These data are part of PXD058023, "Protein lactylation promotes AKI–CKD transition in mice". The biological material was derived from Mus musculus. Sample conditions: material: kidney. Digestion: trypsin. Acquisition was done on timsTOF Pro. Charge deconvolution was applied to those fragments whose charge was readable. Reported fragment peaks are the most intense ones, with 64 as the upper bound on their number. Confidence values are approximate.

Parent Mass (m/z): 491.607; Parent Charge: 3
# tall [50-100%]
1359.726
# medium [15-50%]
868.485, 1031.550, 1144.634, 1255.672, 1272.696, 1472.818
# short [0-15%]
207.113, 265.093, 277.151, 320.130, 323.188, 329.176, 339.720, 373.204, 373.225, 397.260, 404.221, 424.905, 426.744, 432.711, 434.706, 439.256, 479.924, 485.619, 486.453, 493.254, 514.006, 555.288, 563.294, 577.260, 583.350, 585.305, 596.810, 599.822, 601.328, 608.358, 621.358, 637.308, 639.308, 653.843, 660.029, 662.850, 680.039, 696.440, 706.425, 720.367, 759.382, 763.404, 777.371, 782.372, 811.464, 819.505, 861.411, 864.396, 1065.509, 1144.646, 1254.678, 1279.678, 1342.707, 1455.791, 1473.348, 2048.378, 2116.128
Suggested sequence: ISQLYGDLK[+58.0055]HLK (prob. 75%)
Observed mass: 1471.799 Da
Annotation:
mz,ion
397.26,y3+ +HLK
583.35,y4+ +K[+58.0055]
696.44,y5+ +L
811.46,y6+ +D
868.49,y7+ +G
1031.55,y8+ +Y
1144.63,y9+ +L
1272.70,y10+ +Q
424.91,y10+++
1359.73,y11+ +S
329.18,b3+ +ISQ
777.37,b7+
1254.68,y10-H2O+
1255.67,y10-NH3+
1342.71,y11-NH3+